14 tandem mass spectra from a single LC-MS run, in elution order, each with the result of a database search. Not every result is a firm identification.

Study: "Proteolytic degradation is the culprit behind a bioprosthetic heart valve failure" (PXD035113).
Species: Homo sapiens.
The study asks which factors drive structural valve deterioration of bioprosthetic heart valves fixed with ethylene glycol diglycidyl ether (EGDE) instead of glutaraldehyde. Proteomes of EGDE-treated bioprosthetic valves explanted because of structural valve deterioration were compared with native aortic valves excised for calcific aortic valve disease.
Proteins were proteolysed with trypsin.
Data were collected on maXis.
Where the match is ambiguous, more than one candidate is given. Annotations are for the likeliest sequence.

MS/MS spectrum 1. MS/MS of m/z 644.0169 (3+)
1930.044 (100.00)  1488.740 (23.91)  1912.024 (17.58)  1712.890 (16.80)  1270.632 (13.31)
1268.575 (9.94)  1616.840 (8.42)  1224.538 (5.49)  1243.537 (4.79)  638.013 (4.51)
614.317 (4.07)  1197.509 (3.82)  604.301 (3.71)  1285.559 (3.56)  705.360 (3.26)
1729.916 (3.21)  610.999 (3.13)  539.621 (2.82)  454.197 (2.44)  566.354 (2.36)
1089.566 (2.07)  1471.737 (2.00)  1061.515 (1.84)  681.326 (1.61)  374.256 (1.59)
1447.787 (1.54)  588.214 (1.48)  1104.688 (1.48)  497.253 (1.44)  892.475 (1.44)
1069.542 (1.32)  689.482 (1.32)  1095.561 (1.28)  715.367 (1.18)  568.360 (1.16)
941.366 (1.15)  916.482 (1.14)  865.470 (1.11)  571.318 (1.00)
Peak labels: 497.253 y8^2; 1488.740 y13; 1616.840 y14; 1729.916 y15; 865.470 y15^2; 1712.890 b15; 892.475 b16^2; 1471.737 y13-17; 638.013 precursor-18^3; 1930.044 precursor
Ranking:
1) VTIKPAPETEKRPQDAK, carrying a sodium ion in place of a proton (+21.982 Da) at an undetermined site: 0.40
Precursor neutral mass: 1929.029 Da

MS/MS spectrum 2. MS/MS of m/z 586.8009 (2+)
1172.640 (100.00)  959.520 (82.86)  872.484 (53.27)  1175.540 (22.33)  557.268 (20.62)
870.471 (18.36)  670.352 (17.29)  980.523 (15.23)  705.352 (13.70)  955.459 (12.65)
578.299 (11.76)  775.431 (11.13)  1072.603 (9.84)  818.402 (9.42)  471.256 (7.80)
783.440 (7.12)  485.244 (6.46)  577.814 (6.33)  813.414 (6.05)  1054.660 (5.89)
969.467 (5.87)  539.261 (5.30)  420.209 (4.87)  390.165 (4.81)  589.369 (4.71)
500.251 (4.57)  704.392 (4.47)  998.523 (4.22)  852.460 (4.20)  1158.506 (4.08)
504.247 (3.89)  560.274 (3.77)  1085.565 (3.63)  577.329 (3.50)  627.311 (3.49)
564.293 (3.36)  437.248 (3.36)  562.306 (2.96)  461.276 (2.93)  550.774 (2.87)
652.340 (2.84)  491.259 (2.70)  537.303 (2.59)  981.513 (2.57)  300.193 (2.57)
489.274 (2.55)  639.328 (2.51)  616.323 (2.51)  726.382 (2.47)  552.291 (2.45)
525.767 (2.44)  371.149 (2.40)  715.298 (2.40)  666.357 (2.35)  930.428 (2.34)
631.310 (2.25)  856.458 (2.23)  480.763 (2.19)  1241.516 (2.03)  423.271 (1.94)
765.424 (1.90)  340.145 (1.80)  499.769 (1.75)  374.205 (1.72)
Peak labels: none
Ranking: unidentified
Precursor neutral mass: 1171.587 Da

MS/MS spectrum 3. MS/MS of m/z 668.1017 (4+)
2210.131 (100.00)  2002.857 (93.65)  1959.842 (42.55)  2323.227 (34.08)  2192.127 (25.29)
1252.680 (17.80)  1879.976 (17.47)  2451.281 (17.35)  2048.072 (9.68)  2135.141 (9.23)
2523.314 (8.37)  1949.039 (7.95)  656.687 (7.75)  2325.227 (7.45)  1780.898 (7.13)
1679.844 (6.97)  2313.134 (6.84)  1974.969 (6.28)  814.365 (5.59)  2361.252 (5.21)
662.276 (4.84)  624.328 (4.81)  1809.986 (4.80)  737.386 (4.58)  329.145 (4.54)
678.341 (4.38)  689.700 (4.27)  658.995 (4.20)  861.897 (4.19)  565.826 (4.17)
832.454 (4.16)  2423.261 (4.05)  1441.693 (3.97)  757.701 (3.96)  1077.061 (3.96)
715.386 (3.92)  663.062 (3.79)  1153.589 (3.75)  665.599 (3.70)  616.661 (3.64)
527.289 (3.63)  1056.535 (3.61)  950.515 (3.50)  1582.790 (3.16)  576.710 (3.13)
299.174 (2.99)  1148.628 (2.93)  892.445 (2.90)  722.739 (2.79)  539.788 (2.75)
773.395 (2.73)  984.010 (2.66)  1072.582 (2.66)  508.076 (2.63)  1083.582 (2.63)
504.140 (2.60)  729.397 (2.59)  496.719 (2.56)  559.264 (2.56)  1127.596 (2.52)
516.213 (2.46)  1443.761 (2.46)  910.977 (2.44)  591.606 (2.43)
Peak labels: none
Ranking: none found
Precursor neutral mass: 2668.378 Da

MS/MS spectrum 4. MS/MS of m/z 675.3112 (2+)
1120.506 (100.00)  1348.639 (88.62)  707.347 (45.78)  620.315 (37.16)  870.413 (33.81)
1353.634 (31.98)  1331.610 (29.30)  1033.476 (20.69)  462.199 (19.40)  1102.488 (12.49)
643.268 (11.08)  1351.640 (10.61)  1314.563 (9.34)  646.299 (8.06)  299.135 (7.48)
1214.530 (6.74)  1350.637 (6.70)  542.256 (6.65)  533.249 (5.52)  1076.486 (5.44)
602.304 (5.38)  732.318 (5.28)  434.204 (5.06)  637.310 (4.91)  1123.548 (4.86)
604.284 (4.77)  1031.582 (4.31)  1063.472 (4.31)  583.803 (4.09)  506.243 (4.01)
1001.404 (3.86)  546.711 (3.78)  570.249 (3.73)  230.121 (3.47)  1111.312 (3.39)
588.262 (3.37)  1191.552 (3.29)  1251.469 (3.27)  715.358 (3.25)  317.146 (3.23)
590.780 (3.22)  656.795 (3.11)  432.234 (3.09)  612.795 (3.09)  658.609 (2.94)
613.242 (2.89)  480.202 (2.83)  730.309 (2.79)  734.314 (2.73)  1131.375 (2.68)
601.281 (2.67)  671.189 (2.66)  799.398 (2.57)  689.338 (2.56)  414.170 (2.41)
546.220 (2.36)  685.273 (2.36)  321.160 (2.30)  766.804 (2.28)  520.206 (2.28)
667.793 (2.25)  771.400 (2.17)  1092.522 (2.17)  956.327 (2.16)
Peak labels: 620.315 y5; 707.347 y6; 870.413 y7; 1033.476 y8; 1120.506 y9; 1191.552 y10; 317.146 b3; 643.268 b5; 730.309 b6; 506.243 y4-17; 689.338 y6-18; 1102.488 y9-18; 299.135 b3-18; 462.199 b4-18
Ranking:
1) [Carbamidomethyl]-TASYYSPYGQR: 0.85
Molecular formula: C60H84N16O20; Calculated monoisotopic mass: 1348.6048 Da; Precursor error: +2.3 ppm; Precursor neutral mass: 1348.608 Da

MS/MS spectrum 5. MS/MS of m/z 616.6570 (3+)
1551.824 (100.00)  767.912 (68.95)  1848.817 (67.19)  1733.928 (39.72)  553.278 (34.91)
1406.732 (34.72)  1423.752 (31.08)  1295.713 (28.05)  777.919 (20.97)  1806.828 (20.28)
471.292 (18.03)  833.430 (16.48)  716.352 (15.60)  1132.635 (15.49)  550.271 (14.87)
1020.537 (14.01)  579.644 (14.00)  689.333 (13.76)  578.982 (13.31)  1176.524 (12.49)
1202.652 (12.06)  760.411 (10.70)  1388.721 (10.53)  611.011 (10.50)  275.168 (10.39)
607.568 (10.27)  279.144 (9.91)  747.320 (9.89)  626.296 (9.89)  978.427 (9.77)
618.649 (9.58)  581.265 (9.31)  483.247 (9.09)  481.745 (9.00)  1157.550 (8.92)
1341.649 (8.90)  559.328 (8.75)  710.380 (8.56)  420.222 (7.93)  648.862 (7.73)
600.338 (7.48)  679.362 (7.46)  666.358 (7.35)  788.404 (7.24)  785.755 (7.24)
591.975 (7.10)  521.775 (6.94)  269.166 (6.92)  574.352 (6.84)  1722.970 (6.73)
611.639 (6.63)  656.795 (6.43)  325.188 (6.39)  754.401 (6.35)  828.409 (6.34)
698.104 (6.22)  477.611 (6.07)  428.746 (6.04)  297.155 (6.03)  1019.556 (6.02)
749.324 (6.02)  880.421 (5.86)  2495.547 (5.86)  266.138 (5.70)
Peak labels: 275.168 y2; 471.292 y4; 600.338 y5; 428.746 y7^2; 1019.556 y8; 1132.635 y9; 1295.713 y10; 1423.752 y11; 1551.824 y12; 1733.928 y14; 297.155 b4; 553.278 b6; 689.333 b12^2; 710.380 y6-18; 1406.732 y11-17; 767.912 y12-17^2; 279.144 b4-18; 325.188 int. PVQ; 420.222 int. YKQ
Ranking:
1) GGS[Dehydrated]IQQYIYKQEPVQK: 0.85
Molecular formula: C84H130N22O25; Calculated monoisotopic mass: 1846.9577 Da; Precursor error: -4.6 ppm; Source protein: Proteoglycan 4 (PRG4, Q92954); Precursor neutral mass: 1846.949 Da

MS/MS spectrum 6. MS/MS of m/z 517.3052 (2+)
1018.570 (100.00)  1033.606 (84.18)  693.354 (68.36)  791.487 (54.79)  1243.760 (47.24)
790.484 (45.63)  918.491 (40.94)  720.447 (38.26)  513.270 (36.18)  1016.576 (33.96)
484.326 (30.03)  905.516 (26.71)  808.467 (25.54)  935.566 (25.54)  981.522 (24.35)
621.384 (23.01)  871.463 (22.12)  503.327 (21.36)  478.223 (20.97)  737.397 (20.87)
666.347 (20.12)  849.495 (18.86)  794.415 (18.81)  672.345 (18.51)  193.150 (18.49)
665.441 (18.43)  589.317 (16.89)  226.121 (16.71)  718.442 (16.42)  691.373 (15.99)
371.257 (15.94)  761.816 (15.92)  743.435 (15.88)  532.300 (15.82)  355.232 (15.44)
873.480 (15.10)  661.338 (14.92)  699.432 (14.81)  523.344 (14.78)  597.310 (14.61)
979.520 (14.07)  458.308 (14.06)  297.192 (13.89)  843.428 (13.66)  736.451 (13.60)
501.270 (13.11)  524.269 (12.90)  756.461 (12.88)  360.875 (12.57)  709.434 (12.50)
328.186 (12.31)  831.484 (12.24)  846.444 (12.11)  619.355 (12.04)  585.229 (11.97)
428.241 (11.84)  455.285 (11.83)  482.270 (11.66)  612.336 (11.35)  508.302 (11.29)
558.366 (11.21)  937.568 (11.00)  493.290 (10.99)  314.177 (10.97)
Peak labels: 808.467 y8; 905.516 y9; 691.373 b7; 508.302 precursor-18^2; 1033.606 precursor
Ranking:
1) KPEAPPAKVP: 0.40
Precursor neutral mass: 1032.596 Da

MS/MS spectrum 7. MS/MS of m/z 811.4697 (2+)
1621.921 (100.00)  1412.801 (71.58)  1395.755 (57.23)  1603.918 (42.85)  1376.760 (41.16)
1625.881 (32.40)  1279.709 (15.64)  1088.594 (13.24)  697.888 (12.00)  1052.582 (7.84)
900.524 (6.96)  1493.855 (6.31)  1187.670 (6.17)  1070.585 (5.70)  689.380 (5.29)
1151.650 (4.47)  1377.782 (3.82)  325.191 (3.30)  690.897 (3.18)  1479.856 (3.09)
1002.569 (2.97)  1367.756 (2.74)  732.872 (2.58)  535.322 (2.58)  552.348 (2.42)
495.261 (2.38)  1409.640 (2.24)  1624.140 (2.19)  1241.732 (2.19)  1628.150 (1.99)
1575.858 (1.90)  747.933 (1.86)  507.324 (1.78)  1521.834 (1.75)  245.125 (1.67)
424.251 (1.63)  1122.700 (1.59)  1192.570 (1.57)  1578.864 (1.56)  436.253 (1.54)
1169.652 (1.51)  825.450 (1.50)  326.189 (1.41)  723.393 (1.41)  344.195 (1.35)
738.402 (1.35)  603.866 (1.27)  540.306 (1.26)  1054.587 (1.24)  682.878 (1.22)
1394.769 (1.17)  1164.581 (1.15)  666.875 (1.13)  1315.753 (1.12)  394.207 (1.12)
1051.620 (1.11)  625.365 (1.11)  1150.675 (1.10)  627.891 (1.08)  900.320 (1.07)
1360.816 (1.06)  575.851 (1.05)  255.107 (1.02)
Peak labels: none
Ranking: unassigned
Precursor neutral mass: 1620.925 Da

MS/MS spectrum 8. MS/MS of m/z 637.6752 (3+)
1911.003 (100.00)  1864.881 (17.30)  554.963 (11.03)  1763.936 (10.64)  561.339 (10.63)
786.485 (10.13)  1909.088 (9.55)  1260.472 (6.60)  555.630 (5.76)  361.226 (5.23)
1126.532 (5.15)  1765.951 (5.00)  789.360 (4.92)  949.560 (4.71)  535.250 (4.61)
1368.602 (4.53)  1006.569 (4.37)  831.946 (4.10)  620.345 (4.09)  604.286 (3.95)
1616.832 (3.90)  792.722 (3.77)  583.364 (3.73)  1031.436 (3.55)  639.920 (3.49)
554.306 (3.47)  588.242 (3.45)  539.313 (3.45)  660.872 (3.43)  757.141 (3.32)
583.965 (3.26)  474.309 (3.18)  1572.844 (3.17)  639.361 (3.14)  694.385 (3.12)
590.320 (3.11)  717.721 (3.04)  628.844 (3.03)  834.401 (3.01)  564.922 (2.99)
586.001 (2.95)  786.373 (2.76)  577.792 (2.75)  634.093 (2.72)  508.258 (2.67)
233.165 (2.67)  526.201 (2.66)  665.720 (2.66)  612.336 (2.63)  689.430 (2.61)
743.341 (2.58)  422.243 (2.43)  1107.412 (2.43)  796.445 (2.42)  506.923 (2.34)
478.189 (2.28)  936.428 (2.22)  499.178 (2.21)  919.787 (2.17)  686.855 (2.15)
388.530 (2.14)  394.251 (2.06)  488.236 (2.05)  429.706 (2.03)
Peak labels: none
Ranking: no confident match
Precursor neutral mass: 1910.004 Da

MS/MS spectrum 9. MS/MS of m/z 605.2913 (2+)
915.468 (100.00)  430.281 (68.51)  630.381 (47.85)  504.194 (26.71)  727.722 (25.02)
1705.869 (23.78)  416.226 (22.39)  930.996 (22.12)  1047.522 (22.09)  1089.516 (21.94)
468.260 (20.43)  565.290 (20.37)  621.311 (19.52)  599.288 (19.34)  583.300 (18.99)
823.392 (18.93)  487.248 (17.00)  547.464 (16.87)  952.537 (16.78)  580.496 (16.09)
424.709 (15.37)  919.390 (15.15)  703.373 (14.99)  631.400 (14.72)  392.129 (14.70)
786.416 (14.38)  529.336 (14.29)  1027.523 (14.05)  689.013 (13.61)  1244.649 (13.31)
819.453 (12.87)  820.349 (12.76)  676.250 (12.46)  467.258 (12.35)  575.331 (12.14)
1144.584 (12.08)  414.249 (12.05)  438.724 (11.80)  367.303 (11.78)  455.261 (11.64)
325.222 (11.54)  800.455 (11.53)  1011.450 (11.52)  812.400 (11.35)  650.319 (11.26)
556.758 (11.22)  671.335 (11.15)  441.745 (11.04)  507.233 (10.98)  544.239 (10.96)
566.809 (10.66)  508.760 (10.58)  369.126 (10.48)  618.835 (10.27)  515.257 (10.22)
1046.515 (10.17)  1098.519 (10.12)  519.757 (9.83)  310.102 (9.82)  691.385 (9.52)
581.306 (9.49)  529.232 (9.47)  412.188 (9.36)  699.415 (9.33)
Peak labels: 430.281 y4; 529.336 y5; 800.455 y8; 915.468 y9; 1046.515 y10; 392.129 b3-18
Ranking:
1) YMDGMT[Dehydrated]VGVVR: 0.70
2) YMD[Dehydrated]GMTVGVVR: 0.15
Too few site-determining ions to place the modification firmly.
Source protein: Fibulin-1 (FBLN1, P23142); Precursor neutral mass: 1208.568 Da

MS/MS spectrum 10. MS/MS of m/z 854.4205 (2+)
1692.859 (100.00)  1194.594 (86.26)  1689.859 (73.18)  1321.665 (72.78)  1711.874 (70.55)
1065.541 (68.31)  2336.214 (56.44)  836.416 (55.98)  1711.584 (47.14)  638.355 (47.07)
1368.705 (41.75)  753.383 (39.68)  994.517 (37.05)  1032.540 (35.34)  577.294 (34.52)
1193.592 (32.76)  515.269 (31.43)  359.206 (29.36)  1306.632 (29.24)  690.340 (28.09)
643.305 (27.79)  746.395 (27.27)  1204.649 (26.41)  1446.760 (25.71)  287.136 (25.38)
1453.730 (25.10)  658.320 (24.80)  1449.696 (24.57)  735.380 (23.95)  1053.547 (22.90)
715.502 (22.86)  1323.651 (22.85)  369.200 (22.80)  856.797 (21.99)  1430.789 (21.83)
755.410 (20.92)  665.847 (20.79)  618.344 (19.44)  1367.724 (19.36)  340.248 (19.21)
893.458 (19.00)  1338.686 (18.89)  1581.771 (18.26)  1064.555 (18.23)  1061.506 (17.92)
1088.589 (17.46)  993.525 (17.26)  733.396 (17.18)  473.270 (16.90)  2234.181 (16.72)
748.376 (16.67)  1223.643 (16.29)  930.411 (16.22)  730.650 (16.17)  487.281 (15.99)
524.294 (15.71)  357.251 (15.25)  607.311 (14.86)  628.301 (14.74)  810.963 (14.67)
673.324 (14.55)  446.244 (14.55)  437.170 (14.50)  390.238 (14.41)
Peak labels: none
Ranking: not identified
Precursor neutral mass: 1706.826 Da

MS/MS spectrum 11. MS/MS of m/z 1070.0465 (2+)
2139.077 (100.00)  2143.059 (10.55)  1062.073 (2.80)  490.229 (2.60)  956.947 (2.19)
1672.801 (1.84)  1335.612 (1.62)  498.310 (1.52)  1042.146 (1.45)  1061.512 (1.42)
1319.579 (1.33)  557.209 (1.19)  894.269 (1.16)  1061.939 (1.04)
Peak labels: 490.229 y4; 956.947 y18^2; 1061.512 precursor-17^2; 2139.077 precursor
Ranking:
1) ILLQGT[Dehydrated]PVAQMTEDAVDAER: 0.10
2) ILLQGTPVAQMT[Dehydrated]EDAVDAER: 0.10
3) ILLQGTPVAQMTED[Dehydrated]AVDAER: 0.05
4) ILLQGTPVAQMTE[Dehydrated]DAVDAER: 0.05
Too few site-determining ions to place the modification firmly.
Precursor neutral mass: 2138.078 Da

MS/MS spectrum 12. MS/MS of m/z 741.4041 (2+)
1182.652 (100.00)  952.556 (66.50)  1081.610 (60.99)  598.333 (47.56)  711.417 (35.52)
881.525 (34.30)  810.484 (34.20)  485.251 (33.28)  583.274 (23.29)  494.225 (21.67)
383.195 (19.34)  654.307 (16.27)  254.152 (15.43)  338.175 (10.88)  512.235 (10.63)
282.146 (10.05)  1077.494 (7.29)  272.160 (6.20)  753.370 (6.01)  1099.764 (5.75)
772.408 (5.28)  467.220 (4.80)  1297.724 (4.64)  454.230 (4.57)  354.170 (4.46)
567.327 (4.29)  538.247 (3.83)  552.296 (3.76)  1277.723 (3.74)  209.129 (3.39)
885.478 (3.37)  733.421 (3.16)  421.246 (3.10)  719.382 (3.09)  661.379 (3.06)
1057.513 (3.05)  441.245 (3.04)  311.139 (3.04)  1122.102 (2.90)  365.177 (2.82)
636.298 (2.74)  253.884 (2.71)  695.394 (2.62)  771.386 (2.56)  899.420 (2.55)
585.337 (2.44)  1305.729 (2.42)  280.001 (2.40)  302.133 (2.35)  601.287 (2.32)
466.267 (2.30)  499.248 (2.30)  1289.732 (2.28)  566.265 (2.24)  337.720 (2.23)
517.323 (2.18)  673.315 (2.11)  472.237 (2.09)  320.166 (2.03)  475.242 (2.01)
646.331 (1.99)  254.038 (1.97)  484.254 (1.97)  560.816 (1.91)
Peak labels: 485.251 y3; 598.333 y4; 711.417 y5; 810.484 y6; 881.525 y7; 952.556 y8; 1081.610 y9; 1182.652 y10; 601.287 b5; 771.386 b7; 1277.723 y11-18; 282.146 b2-18; 383.195 b3-18; 512.235 b4-18; 583.274 b5-18; 654.307 b6-18; 753.370 b7-18; 272.160 a2; 302.133 int. TEA; 311.139 int. FY
Ranking:
1) E[Carbamidomethyl]ITEAAVLLFYR: 0.45
2) [Carbamidomethyl]-EITEAAVLLFYR: 0.25
Too few site-determining ions to place the modification firmly.
Precursor neutral mass: 1480.794 Da

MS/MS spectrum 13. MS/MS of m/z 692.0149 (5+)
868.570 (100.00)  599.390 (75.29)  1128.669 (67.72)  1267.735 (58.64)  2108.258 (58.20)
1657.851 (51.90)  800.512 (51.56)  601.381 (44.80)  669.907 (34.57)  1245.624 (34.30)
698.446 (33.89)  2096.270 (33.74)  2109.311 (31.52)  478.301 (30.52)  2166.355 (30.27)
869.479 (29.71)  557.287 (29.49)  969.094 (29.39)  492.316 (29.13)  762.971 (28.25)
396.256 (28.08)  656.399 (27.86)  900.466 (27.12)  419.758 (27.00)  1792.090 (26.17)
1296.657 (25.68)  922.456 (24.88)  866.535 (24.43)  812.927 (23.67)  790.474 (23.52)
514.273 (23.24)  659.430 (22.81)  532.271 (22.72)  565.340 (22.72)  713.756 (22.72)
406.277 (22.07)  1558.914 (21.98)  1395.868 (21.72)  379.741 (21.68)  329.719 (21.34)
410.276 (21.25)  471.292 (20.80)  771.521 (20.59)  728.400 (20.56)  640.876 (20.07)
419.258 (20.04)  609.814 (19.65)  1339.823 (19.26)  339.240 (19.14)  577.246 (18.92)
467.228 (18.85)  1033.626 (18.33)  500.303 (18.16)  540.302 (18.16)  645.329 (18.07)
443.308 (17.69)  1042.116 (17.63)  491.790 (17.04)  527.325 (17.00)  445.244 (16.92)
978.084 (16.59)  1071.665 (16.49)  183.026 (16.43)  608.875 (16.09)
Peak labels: 406.277 y7^2; 1071.665 y9; 669.907 y12^2; 969.094 y17^2; 2109.311 y19; 445.244 b4-18
Ranking:
1) YVLSPYK[Carbamidomethyl]LNLVATPLFLKPGIPYPIKVQVK: 0.20
2) YVLSPYKLNLVATPLFLKPGIPYPIK[Carbamidomethyl]VQVK: 0.10
Too few site-determining ions to place the modification firmly.
Precursor neutral mass: 3455.038 Da

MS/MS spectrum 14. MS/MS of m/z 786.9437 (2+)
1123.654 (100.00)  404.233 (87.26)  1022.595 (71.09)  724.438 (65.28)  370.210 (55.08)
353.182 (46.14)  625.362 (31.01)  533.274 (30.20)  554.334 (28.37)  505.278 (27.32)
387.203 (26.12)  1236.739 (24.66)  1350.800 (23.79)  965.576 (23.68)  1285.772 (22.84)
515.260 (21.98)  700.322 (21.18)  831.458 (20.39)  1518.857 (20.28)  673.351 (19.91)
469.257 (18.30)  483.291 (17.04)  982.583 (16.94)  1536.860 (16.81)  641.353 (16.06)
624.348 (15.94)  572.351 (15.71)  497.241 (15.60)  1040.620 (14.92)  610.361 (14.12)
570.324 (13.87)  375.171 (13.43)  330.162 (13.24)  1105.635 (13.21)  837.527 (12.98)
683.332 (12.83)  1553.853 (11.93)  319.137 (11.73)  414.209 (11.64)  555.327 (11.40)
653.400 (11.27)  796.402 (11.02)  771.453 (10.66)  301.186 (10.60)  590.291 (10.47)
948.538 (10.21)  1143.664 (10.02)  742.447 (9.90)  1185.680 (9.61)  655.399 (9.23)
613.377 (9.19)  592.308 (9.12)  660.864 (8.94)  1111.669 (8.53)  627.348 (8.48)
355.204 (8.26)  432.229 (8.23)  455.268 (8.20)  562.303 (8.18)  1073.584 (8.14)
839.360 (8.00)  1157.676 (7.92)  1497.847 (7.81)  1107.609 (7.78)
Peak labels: none
Ranking: no peptide assigned
Precursor neutral mass: 1571.873 Da